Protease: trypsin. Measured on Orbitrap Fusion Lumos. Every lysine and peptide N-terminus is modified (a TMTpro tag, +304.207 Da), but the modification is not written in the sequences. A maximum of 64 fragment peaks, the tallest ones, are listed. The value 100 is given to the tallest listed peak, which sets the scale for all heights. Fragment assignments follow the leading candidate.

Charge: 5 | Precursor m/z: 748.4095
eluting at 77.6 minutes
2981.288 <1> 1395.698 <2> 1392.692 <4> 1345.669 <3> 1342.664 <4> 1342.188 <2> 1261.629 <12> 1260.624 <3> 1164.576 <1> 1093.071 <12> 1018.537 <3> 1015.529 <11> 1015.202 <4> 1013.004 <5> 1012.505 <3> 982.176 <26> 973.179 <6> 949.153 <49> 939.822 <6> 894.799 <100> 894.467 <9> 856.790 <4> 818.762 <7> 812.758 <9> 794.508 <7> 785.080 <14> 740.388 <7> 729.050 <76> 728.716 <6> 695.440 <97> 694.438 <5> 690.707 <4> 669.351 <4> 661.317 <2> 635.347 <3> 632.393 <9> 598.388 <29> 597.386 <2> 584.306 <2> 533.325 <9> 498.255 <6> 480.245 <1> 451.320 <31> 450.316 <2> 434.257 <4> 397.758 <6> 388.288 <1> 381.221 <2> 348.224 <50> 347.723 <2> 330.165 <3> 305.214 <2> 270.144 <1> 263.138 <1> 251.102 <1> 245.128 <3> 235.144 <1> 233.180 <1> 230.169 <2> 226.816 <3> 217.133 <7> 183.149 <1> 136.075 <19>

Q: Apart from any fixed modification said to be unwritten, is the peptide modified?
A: None to report.

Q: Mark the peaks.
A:
m/z 451.32: y1
m/z 598.39: y2
m/z 695.44: y3
m/z 348.22: y3^2+
m/z 794.51: y4
m/z 397.76: y4^2+
m/z 434.26: b1
m/z 533.33: b2
m/z 632.39: b3
m/z 1018.54: b6
m/z 669.35: b8^2+
m/z 690.71: b12^3+
m/z 1093.07: b13^2+
m/z 729.05: b13^3+
m/z 785.08: b15^3+
m/z 818.76: b16^3+
m/z 894.80: b18^3+
m/z 949.15: b19^3+
m/z 982.18: b20^3+
m/z 1015.20: b21^3+
m/z 1164.58: b7-NH3
m/z 217.13: int PF-CO
m/z 235.14: int YV-CO
m/z 245.13: int PF
m/z 263.14: int YV
m/z 270.14: int PAT
m/z 330.17: int TLD
m/z 498.26: int PATLD
m/z 661.32: int PATLDY
m/z 136.08: imm Y
m/z 305.21: intact tag
m/z 1015.53: b21^3+ isotope

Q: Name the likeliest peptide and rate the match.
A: EVVEQEYRDQGKDPATLDYVVPFK
Estimated probability: 0.99
Alternatives: none close